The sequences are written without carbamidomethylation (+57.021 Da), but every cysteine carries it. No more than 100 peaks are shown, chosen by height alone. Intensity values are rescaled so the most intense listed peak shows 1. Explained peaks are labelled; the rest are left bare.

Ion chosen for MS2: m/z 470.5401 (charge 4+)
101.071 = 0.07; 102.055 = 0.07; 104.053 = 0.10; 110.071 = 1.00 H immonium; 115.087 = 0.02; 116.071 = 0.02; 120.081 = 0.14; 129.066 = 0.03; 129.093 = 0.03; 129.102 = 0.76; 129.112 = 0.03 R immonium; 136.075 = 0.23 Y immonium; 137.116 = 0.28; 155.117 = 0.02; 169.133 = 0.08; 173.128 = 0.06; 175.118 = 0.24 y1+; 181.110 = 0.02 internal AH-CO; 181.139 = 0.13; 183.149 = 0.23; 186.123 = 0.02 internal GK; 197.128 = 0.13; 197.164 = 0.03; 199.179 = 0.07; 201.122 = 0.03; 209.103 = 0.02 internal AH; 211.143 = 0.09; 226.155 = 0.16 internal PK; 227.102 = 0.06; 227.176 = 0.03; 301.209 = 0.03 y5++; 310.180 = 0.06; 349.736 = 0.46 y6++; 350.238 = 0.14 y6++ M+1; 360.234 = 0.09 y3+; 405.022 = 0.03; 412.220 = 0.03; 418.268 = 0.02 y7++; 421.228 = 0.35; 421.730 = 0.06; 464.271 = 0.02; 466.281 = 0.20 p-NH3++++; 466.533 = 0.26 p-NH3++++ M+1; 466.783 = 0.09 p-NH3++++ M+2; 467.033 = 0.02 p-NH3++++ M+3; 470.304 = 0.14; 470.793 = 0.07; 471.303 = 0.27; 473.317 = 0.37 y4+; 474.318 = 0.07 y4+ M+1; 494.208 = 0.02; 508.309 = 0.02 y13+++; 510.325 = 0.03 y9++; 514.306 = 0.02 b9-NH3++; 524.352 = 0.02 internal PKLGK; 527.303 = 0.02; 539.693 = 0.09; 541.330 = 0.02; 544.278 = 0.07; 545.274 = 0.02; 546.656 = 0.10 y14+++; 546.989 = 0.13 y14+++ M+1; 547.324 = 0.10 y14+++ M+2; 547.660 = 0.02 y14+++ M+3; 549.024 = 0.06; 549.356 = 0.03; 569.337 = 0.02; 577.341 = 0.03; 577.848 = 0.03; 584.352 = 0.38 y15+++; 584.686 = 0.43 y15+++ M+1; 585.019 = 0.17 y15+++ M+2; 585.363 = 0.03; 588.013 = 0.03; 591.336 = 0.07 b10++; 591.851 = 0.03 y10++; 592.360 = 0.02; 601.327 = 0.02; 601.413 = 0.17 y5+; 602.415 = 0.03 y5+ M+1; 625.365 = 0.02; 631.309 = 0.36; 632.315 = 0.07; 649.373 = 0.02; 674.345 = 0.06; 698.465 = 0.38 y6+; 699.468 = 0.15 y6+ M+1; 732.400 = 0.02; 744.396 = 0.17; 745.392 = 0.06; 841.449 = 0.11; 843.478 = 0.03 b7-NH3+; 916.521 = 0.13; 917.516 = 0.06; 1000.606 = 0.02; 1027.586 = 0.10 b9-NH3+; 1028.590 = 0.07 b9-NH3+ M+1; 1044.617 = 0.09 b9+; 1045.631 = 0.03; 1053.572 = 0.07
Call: KLDRLAYIAHPKLGKR
Estimated confidence: very high
Formula: C86H147N27O20
Mass error: -0.1 ppm
Backbone bonds with an ion: 11 of 15
Measured neutral mass: 1878.131 Da
Residues the ladder does not order: R4-A6, I8-A9, G14-K15

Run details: The sample was prepared from Homo sapiens. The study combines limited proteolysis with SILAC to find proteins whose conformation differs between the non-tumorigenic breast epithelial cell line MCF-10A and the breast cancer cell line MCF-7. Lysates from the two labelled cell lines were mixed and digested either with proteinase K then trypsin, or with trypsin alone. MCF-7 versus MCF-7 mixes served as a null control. The sample: material: cell lysate; method: SILAC, Q Exactive; silac pair: MCF-10A vs MCF-7. Peptides were generated by digestion with trypsin. Fragmentation | HCD.